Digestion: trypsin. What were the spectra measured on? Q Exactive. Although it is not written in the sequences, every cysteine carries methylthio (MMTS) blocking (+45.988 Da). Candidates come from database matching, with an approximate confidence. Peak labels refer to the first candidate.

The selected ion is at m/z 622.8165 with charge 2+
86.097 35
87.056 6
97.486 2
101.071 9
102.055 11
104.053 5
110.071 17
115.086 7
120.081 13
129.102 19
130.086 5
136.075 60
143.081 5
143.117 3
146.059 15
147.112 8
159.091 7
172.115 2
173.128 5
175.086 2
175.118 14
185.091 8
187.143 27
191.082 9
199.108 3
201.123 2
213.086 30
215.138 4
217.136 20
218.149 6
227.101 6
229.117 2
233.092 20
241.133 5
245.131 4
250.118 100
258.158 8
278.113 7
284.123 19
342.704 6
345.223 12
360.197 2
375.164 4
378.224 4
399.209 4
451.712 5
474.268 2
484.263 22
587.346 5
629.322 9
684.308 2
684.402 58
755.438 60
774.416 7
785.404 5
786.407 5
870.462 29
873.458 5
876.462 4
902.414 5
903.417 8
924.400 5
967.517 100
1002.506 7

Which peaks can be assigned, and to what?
[(86.097, "imm L/I"), (87.056, "a1"), (102.055, "imm E"), (136.075, "imm Y"), (175.118, "y1"), (185.091, "internal-PD-CO"), (213.086, "internal-PD"), (250.118, "a2"), (278.113, "b2"), (284.123, "internal-PDA"), (342.704, "y6^2"), (345.223, "y3"), (375.164, "b3"), (378.224, "y7^2"), (474.268, "y4"), (484.263, "y9^2"), (587.346, "y5"), (684.402, "y6"), (755.438, "y7"), (870.462, "y8"), (967.517, "y9")]

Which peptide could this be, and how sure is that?
* NYPDAPLEGIR: 99%